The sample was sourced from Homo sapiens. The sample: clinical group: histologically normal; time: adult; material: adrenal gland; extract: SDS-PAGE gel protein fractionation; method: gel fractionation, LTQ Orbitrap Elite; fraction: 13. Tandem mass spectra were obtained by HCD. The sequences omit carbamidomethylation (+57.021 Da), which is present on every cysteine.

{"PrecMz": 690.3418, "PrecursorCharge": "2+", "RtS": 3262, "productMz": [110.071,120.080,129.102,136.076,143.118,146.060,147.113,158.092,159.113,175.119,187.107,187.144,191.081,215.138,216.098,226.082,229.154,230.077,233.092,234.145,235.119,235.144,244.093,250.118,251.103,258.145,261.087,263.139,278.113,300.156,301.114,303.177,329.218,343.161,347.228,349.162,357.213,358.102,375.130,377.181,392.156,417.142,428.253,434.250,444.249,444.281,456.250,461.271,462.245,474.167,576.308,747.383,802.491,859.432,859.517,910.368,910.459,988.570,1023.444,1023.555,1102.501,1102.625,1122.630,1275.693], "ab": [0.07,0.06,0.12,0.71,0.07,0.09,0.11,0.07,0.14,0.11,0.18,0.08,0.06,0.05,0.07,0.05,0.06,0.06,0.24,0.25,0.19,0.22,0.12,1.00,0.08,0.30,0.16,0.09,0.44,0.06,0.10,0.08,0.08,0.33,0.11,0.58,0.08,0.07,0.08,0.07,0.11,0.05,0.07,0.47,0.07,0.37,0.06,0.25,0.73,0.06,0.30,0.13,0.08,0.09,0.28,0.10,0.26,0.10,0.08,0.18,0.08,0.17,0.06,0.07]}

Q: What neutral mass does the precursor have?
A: 1378.669 Da = 2 × (m/z − 1.00728).

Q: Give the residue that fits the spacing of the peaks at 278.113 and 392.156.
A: Peak-to-peak difference 114.043; matches asparagine (N), residue mass 114.043.

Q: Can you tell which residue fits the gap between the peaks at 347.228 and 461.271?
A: Observed 114.043, residue mass 114.043, matched to asparagine (N).

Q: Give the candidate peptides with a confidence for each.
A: NYNEGIIDNLSK
Match probability: 0.99

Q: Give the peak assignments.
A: 129.102 y1-H2O+, 136.076 immonium Y, 147.113 y1+, 234.145 y2+, 250.118 a2+, 261.087 b2-NH3+, 278.113 b2+, 300.156 internal-EGI, 301.114 internal-NEG, 329.218 y3-H2O+, 343.161 internal-IDN, 347.228 y3+, 375.130 b3-NH3+, 392.156 b3+, 444.249 y4-NH3+, 461.271 y4+